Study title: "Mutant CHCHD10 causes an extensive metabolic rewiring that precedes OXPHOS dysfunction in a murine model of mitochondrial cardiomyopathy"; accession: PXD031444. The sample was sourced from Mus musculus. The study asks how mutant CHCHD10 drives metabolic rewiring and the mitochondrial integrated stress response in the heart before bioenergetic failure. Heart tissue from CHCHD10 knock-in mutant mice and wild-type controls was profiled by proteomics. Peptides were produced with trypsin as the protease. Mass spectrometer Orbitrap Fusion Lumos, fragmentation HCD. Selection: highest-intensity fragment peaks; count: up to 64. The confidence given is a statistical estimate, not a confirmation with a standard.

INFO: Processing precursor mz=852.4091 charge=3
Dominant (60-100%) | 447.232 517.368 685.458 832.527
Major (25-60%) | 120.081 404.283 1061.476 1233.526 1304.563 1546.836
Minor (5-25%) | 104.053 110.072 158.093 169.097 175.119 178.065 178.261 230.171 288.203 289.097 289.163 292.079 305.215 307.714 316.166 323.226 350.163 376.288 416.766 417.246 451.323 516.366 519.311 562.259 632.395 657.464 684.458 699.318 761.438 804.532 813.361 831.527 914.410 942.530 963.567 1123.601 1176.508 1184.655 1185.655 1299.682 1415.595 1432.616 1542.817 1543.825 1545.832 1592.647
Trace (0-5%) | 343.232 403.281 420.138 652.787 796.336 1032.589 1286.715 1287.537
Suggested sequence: [TMTpro]-VIPAFMC[Carbamidomethyl]QAGDFTNHN[Deamidated]GTGGR
P(correct): 99%
Modifications: a TMTpro tag on the N-terminus, carbamidomethylation on C7 and deamidation on N16; Elemental formula: C103[13C]7H168N30[15N]2O34S2; Precursor mass error: +1.4 ppm; Cleavages seen: 17 of 20; Protein match: Peptidyl-prolyl cis-trans isomerase F, mitochondrial (Ppif, Q99KR7); Protein positions: 97-117; Protein's organism: Mus musculus
Identified fragments:
m/z 175.119: y1
m/z 289.163: y3
m/z 447.232: y5
m/z 562.259: y6
m/z 699.318: y7
m/z 350.163: y7(2+)
m/z 813.361: y8
m/z 914.410: y9
m/z 1061.476: y10
m/z 1176.508: y11
m/z 1233.526: y12
m/z 1304.563: y13
m/z 652.787: y13(2+)
m/z 1432.616: y14
m/z 1592.647: y15
m/z 404.283: b1
m/z 517.368: b2
m/z 685.458: b4
m/z 832.527: b5
m/z 963.567: b6
m/z 1123.601: b7
m/z 158.093: y1-17
m/z 796.336: y8-17
m/z 1287.537: y13-17
m/z 1415.595: y14-17
m/z 376.288: a1
m/z 657.464: a4
m/z 804.532: a5
m/z 169.097: internal PA
m/z 289.097: internal C[Carbamidomethyl]Q
m/z 292.079: internal MC[Carbamidomethyl]
m/z 316.166: internal PAF
m/z 420.138: internal MC[Carbamidomethyl]Q
m/z 104.053: imm(M)
m/z 110.072: imm(H)
m/z 120.081: imm(F)
m/z 305.215: cleaved tag